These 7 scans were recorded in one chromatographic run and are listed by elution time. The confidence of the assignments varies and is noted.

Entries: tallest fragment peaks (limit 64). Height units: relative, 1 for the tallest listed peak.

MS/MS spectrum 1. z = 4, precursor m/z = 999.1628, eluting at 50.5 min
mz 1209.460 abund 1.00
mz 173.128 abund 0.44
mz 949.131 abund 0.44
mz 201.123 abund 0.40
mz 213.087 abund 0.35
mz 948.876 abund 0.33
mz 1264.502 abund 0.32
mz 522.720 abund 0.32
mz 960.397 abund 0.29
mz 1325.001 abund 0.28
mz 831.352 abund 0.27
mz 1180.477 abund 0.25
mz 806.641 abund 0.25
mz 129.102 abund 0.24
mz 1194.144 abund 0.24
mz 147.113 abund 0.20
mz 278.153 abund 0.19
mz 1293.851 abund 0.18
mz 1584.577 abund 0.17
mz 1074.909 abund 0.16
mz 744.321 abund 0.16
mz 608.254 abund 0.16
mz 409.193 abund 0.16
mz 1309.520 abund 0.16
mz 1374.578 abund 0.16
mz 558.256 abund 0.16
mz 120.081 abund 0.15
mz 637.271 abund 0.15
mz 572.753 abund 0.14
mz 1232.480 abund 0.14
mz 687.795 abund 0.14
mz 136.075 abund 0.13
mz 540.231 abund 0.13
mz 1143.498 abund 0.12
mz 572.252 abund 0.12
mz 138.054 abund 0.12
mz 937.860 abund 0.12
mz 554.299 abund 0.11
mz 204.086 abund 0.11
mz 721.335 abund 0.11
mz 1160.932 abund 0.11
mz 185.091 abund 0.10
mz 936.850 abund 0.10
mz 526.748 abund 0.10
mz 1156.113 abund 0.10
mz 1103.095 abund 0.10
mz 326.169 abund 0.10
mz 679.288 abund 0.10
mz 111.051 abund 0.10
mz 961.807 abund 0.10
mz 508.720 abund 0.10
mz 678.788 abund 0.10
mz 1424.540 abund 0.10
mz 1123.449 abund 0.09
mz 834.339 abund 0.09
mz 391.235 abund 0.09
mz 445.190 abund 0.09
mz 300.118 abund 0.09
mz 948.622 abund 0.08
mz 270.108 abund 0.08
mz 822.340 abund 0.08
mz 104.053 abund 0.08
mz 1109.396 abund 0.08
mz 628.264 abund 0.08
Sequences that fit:
1. ISPDLC[Carbamidomethyl]GRGQC[Carbamidomethyl]VNTP[Oxidation]GDFEC[Carbamidomethyl]KC[Carbamidomethyl]DEGYESGFMMMK isolated at M+2 (55%)
2. ISP[Oxidation]DLC[Carbamidomethyl]GRGQC[Carbamidomethyl]VNTPGDFEC[Carbamidomethyl]KC[Carbamidomethyl]DEGYESGFMMMK isolated at M+2 (30%)
Taxon: Homo sapiens
Observed mass: 3992.622 Da (M+2 peak)
Marked peaks (best match):
mz,ion
147.113,y1
278.153,y2
409.193,y3
540.231,y4
744.321,y6
831.352,y7
960.397,y8
1123.449,y9
1180.477,y10
1309.520,y11
1424.540,y12
1584.577,y13
936.850,y15++
1074.909,y17++
1160.932,y19++
1325.001,y22++
1156.113,y29+++
1264.502,y32+++
948.622,y32++++
201.123,b2
129.102,y1-H2O
173.128,a2
300.118,int. SPD
326.169,int. PDL
104.053,M immonium
120.081,F immonium
136.075,Y immonium
948.876,y32++++ isotope
949.131,y32++++ 2nd isotope

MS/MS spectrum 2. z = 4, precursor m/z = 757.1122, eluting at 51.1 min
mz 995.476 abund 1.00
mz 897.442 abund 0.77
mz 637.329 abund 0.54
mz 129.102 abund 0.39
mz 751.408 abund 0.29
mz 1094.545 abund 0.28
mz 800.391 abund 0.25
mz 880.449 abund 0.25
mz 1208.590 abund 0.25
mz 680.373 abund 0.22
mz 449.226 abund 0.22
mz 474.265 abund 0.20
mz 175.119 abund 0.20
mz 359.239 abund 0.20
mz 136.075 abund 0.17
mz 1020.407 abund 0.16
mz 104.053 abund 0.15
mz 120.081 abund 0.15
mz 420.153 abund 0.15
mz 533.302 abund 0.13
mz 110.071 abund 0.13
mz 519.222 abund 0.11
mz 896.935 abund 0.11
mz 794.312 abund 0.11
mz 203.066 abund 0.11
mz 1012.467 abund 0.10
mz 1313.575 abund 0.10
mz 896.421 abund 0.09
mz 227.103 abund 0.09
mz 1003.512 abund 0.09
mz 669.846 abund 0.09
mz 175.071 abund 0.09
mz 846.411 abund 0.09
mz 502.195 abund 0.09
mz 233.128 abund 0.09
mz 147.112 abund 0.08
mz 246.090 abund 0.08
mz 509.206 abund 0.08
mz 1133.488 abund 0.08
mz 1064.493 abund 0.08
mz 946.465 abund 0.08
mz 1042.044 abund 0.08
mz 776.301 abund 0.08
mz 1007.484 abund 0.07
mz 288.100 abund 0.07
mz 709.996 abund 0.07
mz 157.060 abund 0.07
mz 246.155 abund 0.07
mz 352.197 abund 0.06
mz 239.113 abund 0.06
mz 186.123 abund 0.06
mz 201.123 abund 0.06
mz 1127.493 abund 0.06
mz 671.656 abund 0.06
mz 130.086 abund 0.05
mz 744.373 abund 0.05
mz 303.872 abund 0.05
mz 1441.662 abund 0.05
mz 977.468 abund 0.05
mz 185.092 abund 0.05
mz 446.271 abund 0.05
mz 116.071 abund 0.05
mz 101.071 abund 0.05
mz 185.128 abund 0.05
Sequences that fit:
1. SDDSKSSSPELVTHLKWDDPYYDIAR isolated at M+1 (99%)
Taxon: Homo sapiens
Observed mass: 3024.420 Da (M+1 peak)
Marked peaks:
mz,ion
175.119,y1
246.155,y2
359.239,y3
474.265,y4
637.329,y5
800.391,y6
897.442,y7
449.226,y7++
1012.467,y8
1127.493,y9
1313.575,y10
1441.662,y11
846.411,y13++
896.935,y14++
946.465,y15++
744.373,y18+++
203.066,b2
794.312,b8
1020.407,b10
1133.488,b11
671.656,b18+++
1064.493,b19++
709.996,b19+++
776.301,b8-H2O
502.195,b10-NH3++
175.071,a2
185.092,int. SP
185.128,int. IA
201.123,int. VT
227.103,int. PE
239.113,int. TH
352.197,int. THL
110.071,H immonium
136.075,Y immonium

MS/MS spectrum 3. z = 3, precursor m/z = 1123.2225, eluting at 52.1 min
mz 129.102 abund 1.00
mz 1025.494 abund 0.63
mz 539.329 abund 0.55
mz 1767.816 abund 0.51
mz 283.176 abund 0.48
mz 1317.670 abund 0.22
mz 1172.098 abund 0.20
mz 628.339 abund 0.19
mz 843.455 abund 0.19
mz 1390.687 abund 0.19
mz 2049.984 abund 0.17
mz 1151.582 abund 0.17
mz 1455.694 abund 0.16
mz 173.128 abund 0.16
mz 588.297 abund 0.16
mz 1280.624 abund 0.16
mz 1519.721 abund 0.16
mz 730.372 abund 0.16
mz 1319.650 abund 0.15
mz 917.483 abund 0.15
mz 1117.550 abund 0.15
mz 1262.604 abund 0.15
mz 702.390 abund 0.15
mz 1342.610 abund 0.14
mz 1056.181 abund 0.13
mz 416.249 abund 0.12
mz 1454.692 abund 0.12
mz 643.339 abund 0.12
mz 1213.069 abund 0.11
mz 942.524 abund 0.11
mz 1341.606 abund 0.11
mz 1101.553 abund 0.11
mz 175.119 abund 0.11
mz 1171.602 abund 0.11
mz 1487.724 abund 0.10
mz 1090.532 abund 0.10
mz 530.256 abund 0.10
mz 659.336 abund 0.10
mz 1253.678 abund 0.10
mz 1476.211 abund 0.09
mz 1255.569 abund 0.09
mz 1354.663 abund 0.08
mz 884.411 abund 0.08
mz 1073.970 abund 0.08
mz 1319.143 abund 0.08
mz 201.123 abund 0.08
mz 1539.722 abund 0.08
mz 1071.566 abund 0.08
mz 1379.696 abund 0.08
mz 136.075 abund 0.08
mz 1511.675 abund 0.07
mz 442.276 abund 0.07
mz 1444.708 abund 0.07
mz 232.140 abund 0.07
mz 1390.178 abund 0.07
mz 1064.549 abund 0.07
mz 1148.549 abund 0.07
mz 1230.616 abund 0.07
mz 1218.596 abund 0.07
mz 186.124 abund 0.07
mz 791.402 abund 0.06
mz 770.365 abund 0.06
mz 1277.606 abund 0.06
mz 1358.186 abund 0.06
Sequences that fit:
1. SLKSGDAAIVEM[Oxidation]VPGKPMC[Carbamidomethyl]VESFSQYPPLGR isolated at M+1 (99%)
Taxon: Homo sapiens
Observed mass: 3366.646 Da (M+1 peak)
Marked peaks:
mz,ion
175.119,y1
232.140,y2
442.276,y4
539.329,y5
702.390,y6
917.483,y8
1064.549,y9
1151.582,y10
1280.624,y11
1379.696,y12
1539.722,y13
770.365,y13++
1767.816,y15
884.411,y15++
2049.984,y18
1025.494,y18++
1148.549,y20++
1213.069,y21++
1262.604,y22++
1319.143,y23++
1354.663,y24++
1390.178,y25++
1476.211,y27++
1519.721,y28++
1056.181,y29+++
201.123,b2
416.249,b4
588.297,b6
659.336,b7
730.372,b8
843.455,b9
942.524,b10
1071.566,b11
1218.596,b12
1317.670,b13
1358.186,y25-CH4SO++
1487.724,y28-CH4SO++
1253.678,b13-CH4SO
173.128,a2
1101.553,p-CH4SO+++
186.124,int. GK
283.176,int. PGK
136.075,Y immonium
1319.650,y23++ isotope
1390.687,y25++ isotope

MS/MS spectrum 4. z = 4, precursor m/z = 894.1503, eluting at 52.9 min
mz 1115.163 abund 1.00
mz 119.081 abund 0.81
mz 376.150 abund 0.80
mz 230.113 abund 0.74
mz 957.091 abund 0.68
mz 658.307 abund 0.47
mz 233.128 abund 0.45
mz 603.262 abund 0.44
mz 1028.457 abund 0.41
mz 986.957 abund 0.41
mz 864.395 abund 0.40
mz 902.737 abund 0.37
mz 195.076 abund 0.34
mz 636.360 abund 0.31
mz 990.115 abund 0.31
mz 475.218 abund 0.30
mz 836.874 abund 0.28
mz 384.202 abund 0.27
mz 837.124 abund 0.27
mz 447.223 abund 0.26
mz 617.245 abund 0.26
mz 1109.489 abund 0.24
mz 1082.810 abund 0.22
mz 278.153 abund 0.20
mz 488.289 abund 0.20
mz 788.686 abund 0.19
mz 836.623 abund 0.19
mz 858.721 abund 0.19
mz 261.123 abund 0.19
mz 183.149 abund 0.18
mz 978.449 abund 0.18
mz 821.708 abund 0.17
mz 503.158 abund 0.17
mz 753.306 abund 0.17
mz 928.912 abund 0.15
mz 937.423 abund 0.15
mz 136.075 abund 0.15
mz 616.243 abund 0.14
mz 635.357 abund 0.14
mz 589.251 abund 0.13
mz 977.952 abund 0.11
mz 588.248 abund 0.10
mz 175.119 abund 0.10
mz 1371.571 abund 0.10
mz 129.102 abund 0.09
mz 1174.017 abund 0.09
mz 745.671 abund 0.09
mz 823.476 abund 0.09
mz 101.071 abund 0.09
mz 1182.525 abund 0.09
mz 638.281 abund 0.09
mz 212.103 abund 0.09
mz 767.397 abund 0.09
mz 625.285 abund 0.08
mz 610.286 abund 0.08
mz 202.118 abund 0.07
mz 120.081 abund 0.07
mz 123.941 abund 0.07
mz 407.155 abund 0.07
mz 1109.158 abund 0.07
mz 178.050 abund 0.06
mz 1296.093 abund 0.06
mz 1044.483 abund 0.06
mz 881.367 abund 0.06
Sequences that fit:
1. TQPYDVYDQVEFDVPVGSRGDC[Carbamidomethyl]YDRYLC[Carbamidomethyl]R isolated at M+1 (98%)
Taxon: Homo sapiens
Observed mass: 3572.572 Da (M+1 peak)
Marked peaks:
mz,ion
175.119,y1
767.397,y5
384.202,y5++
603.262,y8++
937.423,y15++
625.285,y15+++
986.957,y16++
658.307,y16+++
745.671,y18+++
1182.525,y19++
788.686,y19+++
821.708,y20+++
1296.093,y21++
864.395,y21+++
902.737,y22+++
957.091,y23+++
990.115,y24+++
1028.457,y25+++
1082.810,y26+++
1115.163,y27+++
836.623,y27++++
230.113,b2
928.912,y15-NH3++
977.952,y16-H2O++
978.449,y16-NH3++
1109.489,y18-NH3++
1174.017,y19-NH3++
212.103,b2-H2O
202.118,a2
233.128,int. PY-CO
261.123,int. PY
376.150,int. PYD
407.155,int. YDQ
475.218,int. PYDV
638.281,int. PYDVY
753.306,int. PYDVYD
101.071,Q immonium
120.081,F immonium
136.075,Y immonium
836.874,y27++++ isotope
837.124,y27++++ 2nd isotope

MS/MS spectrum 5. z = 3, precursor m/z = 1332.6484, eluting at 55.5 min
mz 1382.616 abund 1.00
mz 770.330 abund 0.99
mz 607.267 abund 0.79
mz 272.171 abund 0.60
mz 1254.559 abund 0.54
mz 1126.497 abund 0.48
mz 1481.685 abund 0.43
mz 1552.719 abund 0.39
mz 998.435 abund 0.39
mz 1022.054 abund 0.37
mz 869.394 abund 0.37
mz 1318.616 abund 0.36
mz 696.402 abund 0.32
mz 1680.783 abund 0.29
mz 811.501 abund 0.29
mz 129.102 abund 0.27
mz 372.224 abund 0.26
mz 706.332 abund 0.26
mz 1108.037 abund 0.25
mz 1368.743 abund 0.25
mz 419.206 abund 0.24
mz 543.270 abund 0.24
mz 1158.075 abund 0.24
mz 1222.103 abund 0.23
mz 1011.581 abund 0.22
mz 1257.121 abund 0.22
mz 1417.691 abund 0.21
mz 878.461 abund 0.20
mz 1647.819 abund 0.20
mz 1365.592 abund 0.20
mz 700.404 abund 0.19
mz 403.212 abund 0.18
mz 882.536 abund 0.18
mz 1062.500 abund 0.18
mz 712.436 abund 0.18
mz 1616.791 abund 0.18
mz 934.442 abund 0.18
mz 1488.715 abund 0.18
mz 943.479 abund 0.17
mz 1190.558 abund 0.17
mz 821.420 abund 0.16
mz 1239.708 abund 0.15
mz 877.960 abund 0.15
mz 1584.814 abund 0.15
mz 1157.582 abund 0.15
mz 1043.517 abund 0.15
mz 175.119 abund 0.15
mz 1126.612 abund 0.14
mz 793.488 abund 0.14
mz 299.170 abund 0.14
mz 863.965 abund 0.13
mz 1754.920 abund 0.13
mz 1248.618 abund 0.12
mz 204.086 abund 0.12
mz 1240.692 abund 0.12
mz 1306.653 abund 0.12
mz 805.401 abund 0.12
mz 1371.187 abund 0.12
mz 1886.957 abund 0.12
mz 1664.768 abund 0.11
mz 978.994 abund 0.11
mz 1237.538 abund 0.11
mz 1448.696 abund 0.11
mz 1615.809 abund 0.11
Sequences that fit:
1. LKDINKVAEDLESEGLMAEEVQAVQQQEVYGMM[Oxidation]PR isolated at M+2 (55%)
2. LKDINKVAEDLESEGLMAEEVQAVQQQEVYGM[Oxidation]MPR isolated at M+2 (45%)
Taxon: Homo sapiens
Observed mass: 3994.923 Da (M+2 peak)
Marked peaks (best match):
mz,ion
175.119,y1
272.171,y2
419.206,y3
607.267,y5
770.330,y6
869.394,y7
998.435,y8
1126.497,y9
1254.559,y10
1382.616,y11
1481.685,y12
1552.719,y13
1680.783,y14
712.436,b6
811.501,b7
882.536,b8
1011.581,b9
1126.612,b10
1239.708,b11
1368.743,b12
1584.814,b14
821.420,b15++
1754.920,b16
877.960,b16++
943.479,b17++
978.994,b18++
1043.517,b19++
1108.037,b20++
1157.582,b21++
1257.121,b23++
1306.653,b24++
543.270,y5-CH4SO
706.332,y6-CH4SO
805.401,y7-CH4SO
934.442,y8-CH4SO
1062.500,y9-CH4SO
1190.558,y10-CH4SO
1237.538,y10-NH3
1318.616,y11-CH4SO
1365.592,y11-NH3
1417.691,y12-CH4SO
1488.715,y13-CH4SO
1616.791,y14-CH4SO
793.488,b7-H2O
1248.618,b23-NH3++
299.170,int. VQA
878.461,b16++ isotope
1158.075,b21++ isotope

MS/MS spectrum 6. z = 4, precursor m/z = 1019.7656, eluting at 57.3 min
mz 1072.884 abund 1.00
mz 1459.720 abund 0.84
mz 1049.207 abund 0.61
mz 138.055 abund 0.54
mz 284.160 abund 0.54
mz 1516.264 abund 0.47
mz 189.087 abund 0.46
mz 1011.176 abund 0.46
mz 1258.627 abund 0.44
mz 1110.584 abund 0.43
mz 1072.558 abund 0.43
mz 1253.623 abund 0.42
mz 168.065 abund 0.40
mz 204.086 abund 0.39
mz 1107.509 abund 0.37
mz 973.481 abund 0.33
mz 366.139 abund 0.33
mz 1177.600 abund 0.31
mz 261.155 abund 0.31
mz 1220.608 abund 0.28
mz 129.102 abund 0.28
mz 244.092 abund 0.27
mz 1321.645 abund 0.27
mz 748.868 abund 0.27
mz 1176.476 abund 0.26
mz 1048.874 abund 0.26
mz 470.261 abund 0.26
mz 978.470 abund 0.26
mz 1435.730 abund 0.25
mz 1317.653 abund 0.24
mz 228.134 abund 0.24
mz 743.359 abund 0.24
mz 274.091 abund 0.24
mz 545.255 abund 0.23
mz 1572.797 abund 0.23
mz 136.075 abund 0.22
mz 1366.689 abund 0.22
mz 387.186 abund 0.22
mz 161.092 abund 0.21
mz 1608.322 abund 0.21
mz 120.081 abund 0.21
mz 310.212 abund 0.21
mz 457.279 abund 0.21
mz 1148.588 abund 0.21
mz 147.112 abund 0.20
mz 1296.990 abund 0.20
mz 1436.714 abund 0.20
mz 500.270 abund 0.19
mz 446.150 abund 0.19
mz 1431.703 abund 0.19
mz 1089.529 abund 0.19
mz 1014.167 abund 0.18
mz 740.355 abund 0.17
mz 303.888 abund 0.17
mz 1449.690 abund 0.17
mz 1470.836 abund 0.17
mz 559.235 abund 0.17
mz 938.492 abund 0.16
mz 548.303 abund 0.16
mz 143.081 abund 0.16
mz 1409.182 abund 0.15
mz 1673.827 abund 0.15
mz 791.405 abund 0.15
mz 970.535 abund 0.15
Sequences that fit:
1. STINESDIAILGEVQAEKADDTERLVEMEQVLSSLNK isolated at M+1 (90%)
Taxon: Homo sapiens
Observed mass: 4075.033 Da (M+1 peak)
Marked peaks:
mz,ion
147.112,y1
261.155,y2
548.303,y5
1148.588,y10
938.492,y16++
1366.689,y24++
1459.720,y26++
973.481,y26+++
1516.264,y27++
1011.176,y27+++
1572.797,y28++
1048.874,y28+++
1608.322,y29++
1072.558,y29+++
1177.600,y32+++
1220.608,y33+++
1258.627,y34+++
189.087,b2
545.255,b5
129.102,y1-H2O
284.160,b3-H2O
161.092,a2
387.186,int. SDIA
446.150,int. NESD
470.261,int. EQVL
1049.207,y28+++ isotope
1072.884,y29+++ isotope

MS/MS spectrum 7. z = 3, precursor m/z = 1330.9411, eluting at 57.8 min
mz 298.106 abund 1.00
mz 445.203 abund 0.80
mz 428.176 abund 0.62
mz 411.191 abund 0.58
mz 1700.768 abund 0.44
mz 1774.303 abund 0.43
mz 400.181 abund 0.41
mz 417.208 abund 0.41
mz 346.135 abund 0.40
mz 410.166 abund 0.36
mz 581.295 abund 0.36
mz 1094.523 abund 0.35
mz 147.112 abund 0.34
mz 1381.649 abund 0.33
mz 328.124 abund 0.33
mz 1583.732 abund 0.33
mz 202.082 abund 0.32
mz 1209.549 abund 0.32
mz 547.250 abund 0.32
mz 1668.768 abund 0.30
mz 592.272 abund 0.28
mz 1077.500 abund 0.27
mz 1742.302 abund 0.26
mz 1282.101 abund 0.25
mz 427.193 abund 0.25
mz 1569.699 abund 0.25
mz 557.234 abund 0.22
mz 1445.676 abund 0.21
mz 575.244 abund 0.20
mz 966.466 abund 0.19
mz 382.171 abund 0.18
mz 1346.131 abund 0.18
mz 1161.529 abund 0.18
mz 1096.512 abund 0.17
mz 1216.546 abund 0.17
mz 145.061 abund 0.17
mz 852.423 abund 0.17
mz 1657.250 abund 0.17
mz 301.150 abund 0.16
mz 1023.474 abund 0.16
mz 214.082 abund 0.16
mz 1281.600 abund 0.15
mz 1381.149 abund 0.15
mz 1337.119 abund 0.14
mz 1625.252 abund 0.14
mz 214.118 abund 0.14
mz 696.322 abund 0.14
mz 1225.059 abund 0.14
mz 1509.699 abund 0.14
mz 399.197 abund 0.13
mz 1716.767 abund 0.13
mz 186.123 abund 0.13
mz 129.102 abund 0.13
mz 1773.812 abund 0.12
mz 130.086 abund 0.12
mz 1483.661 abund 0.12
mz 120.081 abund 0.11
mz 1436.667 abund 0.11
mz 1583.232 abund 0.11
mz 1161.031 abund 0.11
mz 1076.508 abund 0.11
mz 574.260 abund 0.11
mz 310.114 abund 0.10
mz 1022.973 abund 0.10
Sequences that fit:
1. GSSNVFSM[Oxidation]FEQAQIQEFKEAFSC[Carbamidomethyl]IDQNRDGIIC[Trioxidation]K (90%)
Taxon: Homo sapiens
Observed mass: 3989.801 Da
Marked peaks:
mz,ion
147.112,y1
298.106,y2
411.191,y3
581.295,y5
696.322,y6
852.423,y7
966.466,y8
1094.523,y9
1209.549,y10
1569.699,y13
1716.767,y14
1022.973,y17++
1096.512,y18++
1161.031,y19++
1225.059,y20++
1281.600,y21++
1381.149,y23++
1509.699,y25++
1583.232,y26++
1773.812,y29++
145.061,b2
346.135,b4
445.203,b5
592.272,b6
129.102,y1-H2O
130.086,y1-NH3
1076.508,y9-H2O
1077.500,y9-NH3
1216.546,y20-NH3++
1337.119,y22-NH3++
1436.667,y24-NH3++
214.082,b3-H2O
328.124,b4-H2O
427.193,b5-H2O
428.176,b5-NH3
574.260,b6-H2O
575.244,b6-NH3
417.208,a5
186.123,int. NV-CO
202.082,int. SN
214.118,int. NV
301.150,int. SNV
120.081,F immonium
1023.474,y17++ isotope
1161.529,y19++ isotope
1282.101,y21++ isotope
1381.649,y23++ isotope
1583.732,y26++ isotope
1774.303,y29++ isotope

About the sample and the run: This sample is of Homo sapiens origin. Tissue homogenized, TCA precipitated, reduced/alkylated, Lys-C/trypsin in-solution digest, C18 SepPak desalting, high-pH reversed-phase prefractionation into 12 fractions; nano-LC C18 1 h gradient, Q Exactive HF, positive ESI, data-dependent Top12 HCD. Sample details: material: right atrium biopsy; clinical group: mitral valve regurgitation; fraction: 3. Protease for the digest: trypsin. The spectra were recorded with HCD fragmentation.